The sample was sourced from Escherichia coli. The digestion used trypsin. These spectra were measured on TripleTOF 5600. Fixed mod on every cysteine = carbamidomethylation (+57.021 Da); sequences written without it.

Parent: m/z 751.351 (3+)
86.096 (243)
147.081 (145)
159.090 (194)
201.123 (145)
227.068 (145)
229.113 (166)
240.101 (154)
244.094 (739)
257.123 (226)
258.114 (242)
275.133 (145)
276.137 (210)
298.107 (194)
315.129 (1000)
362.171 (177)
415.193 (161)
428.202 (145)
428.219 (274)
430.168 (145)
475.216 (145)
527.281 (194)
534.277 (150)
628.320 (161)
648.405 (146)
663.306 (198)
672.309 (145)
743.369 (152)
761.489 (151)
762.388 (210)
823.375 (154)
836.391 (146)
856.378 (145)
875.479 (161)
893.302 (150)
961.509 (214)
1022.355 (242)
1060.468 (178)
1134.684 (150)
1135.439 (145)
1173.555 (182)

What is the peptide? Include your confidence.
DQALVTDMWENLFQQASQQ
Estimated confidence: 99%

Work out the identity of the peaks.
86.096 is imm L/I; 159.090 is imm W; 201.123 is internal VT; 227.068 is b2-NH3; 244.094 is b2; 257.123 is y2-H2O; 258.114 is y2-NH3; 275.133 is y2; 276.137 is internal FQ; 298.107 is b3-NH3; 315.129 is b3; 362.171 is y3; 415.193 is y4-H2O; 428.219 is b4; 527.281 is b5; 628.320 is b6; 743.369 is b7; 836.391 is y7; 856.378 is b8-H2O; 1060.468 is b9

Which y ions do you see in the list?
y2, y3 and y7.

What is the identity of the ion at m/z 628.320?
At m/z 628.320: b6, corresponding to the first 6 residues (DQALVT), charge 1+.